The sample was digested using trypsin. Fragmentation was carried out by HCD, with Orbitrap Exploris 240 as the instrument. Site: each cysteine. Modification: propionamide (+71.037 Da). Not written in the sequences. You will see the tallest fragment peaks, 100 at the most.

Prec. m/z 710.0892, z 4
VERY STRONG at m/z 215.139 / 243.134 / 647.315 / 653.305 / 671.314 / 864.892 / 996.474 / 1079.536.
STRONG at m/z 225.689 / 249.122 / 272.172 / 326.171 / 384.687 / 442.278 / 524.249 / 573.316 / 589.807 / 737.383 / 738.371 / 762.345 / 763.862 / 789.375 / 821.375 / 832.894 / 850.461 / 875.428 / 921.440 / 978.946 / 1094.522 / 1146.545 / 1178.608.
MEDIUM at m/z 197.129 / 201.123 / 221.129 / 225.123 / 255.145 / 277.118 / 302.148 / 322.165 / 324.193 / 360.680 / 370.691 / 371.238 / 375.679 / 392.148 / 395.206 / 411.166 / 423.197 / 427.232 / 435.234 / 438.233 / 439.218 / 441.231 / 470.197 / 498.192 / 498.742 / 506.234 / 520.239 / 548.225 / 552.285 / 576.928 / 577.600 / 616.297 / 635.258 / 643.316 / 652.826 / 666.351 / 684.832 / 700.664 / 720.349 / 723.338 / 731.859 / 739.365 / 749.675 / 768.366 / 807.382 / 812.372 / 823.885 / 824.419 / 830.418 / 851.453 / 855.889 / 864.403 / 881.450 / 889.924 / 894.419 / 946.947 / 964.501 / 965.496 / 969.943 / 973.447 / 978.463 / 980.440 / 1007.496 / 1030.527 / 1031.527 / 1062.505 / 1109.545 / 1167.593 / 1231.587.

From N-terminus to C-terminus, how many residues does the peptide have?
It has 26 residues.

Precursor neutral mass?
By the relation M = (m/z − 1.00728) × 4, M is 2836.328 Da.

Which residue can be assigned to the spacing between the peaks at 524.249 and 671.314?
Difference 147.065, in line with phenylalanine (F) (residue mass 147.068).

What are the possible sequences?
GDIHTFPLDLSN(deam)SAHHSLSSM(ox)MAVPR (probable, 95%)

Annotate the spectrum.
y2: 272.17
y3: 371.24
y4: 442.28
y5: 573.32
y6: 720.35
y6^2: 360.68
y7: 807.38
y8: 894.42
y9: 1007.50
y10: 1094.52
y11: 1231.59
y11^2: 616.30
y12^2: 684.83
y14^2: 763.86
y15^2: 821.38
y16^2: 864.89
y16^3: 576.93
y17^2: 921.44
y18^2: 978.95
b4: 423.20
b5: 524.25
b6: 671.31
b7: 768.37
b7^2: 384.69
b8: 881.45
b8^2: 441.23
b9: 996.47
b9^2: 498.74
b10: 1109.55
y2-NH3: 255.15
y7-H2O: 789.38
y8-CH4SO: 830.42
y10-CH4SO: 1030.53
y11-CH4SO: 1167.59
y12-CH4SO^2: 652.83
y14-CH4SO^2: 731.86
y15-H2O^2: 812.37
y16-CH4SO^2: 832.89
y16-H2O^2: 855.89
y18-CH4SO^2: 946.95
y18-H2O^2: 969.94
b5-H2O: 506.23
b6-H2O: 653.31
b7-H2O^2: 375.68
b9-H2O: 978.46
b12-H2O^2: 647.32
a4: 395.21
a6: 643.32
int. VP: 197.13
int. LS: 201.12
int. TF-CO: 221.13
int. TF: 249.12
int. PLD: 326.17